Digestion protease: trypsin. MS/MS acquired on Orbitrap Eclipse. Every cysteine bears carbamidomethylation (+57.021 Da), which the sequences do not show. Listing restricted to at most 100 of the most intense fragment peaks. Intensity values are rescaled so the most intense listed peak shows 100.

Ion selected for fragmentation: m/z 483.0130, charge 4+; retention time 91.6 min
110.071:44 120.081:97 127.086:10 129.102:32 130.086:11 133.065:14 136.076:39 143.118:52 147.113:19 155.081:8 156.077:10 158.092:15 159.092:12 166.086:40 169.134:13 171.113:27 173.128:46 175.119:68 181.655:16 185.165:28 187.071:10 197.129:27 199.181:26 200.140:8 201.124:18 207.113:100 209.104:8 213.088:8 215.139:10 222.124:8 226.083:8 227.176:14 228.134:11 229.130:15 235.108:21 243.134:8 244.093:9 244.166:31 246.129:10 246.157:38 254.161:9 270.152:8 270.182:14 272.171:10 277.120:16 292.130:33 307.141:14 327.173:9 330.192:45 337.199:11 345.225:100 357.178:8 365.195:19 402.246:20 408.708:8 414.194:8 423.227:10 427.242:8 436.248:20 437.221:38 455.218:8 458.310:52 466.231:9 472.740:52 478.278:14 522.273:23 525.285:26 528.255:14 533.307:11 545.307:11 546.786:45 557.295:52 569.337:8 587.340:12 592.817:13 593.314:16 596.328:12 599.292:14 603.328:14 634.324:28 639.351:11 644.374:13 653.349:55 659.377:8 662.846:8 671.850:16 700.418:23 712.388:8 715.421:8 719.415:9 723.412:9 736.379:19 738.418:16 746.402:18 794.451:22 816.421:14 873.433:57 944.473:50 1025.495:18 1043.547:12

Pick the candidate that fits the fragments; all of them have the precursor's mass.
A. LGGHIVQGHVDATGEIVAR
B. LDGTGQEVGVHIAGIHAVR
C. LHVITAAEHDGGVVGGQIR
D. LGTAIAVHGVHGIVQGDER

It's A: LGGHIVQGHVDATGEIVAR.

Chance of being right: 99%
Peak labels: 110.071 Imm-H, 143.118 a2, 158.092 y1-NH3, 171.113 b2, 175.119 y1, 200.140 a3, 228.134 b3, 229.130 y2-NH3, 246.157 y2, 337.199 a4, 345.225 y3, 365.195 b4, 458.310 y4, 478.278 b5, 557.295 b11(2+), 569.337 y5-H2O, 592.817 b12(2+), 593.314 b12(2+) iso1, 634.324 b13-H2O(2+), 644.374 y6, 662.846 b14-H2O(2+), 671.850 b14(2+), 736.379 b15(2+)